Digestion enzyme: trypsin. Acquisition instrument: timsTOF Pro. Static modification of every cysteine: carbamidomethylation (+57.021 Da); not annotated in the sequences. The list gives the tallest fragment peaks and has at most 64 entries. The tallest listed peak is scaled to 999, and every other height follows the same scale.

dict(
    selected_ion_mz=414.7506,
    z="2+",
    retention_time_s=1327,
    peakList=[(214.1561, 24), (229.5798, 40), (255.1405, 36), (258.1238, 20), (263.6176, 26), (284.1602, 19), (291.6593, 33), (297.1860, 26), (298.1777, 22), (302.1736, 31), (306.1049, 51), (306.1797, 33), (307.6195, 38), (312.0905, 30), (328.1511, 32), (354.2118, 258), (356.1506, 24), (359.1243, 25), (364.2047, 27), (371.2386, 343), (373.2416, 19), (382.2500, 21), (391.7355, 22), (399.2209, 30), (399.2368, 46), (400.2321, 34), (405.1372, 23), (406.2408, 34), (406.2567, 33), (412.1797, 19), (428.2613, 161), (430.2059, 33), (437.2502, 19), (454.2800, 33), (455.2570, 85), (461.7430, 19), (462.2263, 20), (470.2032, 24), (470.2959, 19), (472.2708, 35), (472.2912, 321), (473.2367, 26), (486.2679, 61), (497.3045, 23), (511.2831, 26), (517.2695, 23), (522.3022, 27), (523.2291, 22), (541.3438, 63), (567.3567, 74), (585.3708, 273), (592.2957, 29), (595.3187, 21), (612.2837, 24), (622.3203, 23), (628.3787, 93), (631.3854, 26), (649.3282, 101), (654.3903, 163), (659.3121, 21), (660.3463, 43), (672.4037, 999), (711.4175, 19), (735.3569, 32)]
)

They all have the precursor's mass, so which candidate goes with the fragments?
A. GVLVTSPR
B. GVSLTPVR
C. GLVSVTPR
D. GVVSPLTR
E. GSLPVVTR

Selected: B, GVSLTPVR.

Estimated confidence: 0.99
Fragment assignments: 672.4037 = y6; 371.2386 = y3; 472.2912 = y4; 585.3708 = y5; 354.2118 = y3-17; 654.3903 = b7; 455.2570 = y4-17; 567.3567 = y5-18; 406.2408 = precursor-17^2; 454.2800 = y4-18; 302.1736 = SLT internal; 399.2209 = SLTP internal; 298.1777 = TPV internal; 284.1602 = SLT-18 internal